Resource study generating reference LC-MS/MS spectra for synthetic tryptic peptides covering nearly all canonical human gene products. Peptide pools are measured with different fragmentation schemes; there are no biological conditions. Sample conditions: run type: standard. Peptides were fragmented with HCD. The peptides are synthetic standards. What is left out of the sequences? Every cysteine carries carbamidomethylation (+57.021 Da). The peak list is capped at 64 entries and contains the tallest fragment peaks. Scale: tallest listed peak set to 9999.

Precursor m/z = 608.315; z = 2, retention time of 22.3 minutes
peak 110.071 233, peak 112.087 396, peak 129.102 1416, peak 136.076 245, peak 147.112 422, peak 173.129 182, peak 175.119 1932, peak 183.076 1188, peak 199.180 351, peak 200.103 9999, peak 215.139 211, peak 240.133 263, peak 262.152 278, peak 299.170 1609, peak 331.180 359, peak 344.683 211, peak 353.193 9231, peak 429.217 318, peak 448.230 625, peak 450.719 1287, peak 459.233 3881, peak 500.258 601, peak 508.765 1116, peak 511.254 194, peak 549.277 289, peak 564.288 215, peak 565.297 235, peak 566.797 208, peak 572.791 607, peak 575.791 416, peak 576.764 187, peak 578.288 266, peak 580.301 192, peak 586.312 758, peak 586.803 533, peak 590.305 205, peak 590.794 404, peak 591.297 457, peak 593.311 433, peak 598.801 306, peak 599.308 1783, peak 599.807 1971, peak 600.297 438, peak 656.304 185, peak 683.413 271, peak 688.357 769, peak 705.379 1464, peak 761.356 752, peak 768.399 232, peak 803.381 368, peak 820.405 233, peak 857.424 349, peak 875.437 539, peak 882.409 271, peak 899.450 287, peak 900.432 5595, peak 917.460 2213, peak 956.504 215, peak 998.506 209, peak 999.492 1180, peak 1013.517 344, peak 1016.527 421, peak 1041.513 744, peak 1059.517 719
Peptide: AQVPDTRWSR [very high]
Modifications: none
Chemical formula: C52H82N18O16
Theoretical neutral mass: 1214.6156 Da
Cleavages seen: 8 of 9
Measured neutral mass: 1214.615 Da
Marked peaks: 175.119: y1 +R | 262.152: y2 +S | 448.230: y3 +W | 705.379: y5 +TR | 353.193: y5(2+) | 820.405: y6 +D | 917.460: y7 +P | 459.233: y7(2+) | 1016.527: y8 +V | 508.765: y8(2+) | 572.791: y9(2+) +Q | 200.103: b2 +AQ | 299.170: b3 +V | 511.254: b5 +PD | 768.399: b7 +TR | 1041.513: b9 +WS | 688.357: y5-17 | 344.683: y5-17(2+) | 803.381: y6-17 | 899.450: y7-18 | 900.432: y7-17 | 450.719: y7-17(2+) | 999.492: y8-17 | 500.258: y8-17(2+) | 564.288: y9-17(2+) | 183.076: b2-17 | 1013.517: a9 | 599.308: precursor-18(2+) | 599.807: precursor-17(2+) | 112.087: immonium R-17